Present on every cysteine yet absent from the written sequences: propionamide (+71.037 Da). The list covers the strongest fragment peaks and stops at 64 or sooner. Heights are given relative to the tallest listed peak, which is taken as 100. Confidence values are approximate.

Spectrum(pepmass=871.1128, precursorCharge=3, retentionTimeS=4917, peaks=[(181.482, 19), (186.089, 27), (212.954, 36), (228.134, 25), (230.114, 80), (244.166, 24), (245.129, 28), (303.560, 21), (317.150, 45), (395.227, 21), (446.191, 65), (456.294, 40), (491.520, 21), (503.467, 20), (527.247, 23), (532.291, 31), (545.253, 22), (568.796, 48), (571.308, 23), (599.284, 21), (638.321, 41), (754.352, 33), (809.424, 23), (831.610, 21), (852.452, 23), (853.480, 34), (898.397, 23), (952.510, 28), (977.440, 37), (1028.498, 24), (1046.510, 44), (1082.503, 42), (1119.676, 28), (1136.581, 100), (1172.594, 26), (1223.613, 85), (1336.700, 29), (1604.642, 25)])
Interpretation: TQIGM(ox)TESLLNALSPSDSLEIFTK - highly likely
Mods: oxidation on M5; Formula: C113H187N27O41S; Calculated mass: 2610.3098 Da; Error: +2.6 ppm; Share of listed intensity explained: 32%; From protein: Nesprin-2 (SYNE2, F1MF78); Residues: 1765-1788; Precursor neutral mass: 2610.317 Da; Residues whose order the peaks leave open: T1-Q2, I3-A12, P15-S16, D17-I21, F22-K24
Ions assigned:
1136.581,y10
1223.613,y11
230.114,b2
568.796,y10++
1336.700,y12
952.510,y8
809.424,y15-NH3++
395.227,y3

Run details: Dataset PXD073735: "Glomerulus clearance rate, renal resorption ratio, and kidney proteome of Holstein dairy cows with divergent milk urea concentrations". organism=Bos taurus. The study asks why Holstein dairy cows with high milk urea concentrations have lower renal clearance of urea, uric acid and creatinine. It compares renal clearance and the kidney cortex and medulla proteome of 9 high-milk-urea cows with 9 low-milk-urea cows kept on the same diet. Conditions of this sample: strain: German Holstein; material: kidney cortex and medulla; medium: total mixed ration, 15% crude protein. The proteins were cleaved with trypsin. Instrument used: Q Exactive HF.